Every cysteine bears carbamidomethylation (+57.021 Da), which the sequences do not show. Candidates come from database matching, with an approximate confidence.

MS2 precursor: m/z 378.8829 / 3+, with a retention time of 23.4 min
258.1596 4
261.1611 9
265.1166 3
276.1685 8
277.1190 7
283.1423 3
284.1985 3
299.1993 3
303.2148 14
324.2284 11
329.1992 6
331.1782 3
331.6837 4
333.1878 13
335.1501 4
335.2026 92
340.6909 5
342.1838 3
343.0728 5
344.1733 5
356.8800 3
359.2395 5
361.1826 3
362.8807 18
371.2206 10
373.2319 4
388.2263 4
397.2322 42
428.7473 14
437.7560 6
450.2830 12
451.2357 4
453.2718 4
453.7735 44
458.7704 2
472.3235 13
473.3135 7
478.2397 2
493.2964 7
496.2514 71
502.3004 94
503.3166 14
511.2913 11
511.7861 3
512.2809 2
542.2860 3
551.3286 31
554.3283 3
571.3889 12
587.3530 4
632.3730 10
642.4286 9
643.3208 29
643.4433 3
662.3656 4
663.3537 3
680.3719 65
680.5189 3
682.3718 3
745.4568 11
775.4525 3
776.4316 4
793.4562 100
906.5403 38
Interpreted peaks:
303.2148 y2
450.2830 y3
551.3286 y4
276.1685 y4²⁺
680.3719 y5
340.6909 y5²⁺
793.4562 y6
397.2322 y6²⁺
906.5403 y7
453.7735 y7²⁺
502.3004 y8²⁺
335.2026 y8³⁺
342.1838 b3
662.3656 y5-H2O
331.6837 y5-H2O²⁺
775.4525 y6-H2O
776.4316 y6-NH3
388.2263 y6-H2O²⁺
493.2964 y8-H2O²⁺
324.2284 int(PLL)
453.2718 int(PLLE)
Likeliest peptide: MPLLETFKR
Confidence in the match: very high, 99%
Modified residues: none
Precursor mass error: +0.1 ppm
Matched intensity: 62%
Source protein: Cell division protein FtsZ (ftsZ, Q1D0T7)
Position in protein: 176-184
Peptide ends: one end was not made by the enzyme

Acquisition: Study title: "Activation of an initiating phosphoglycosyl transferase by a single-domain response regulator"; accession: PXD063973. Species sampled: Myxococcus xanthus DK 1622. Experimental condition: strain: DK1622 background; material: cells. The enzyme used for digestion was trypsin. Acquired on Orbitrap Exploris 480 with HCD.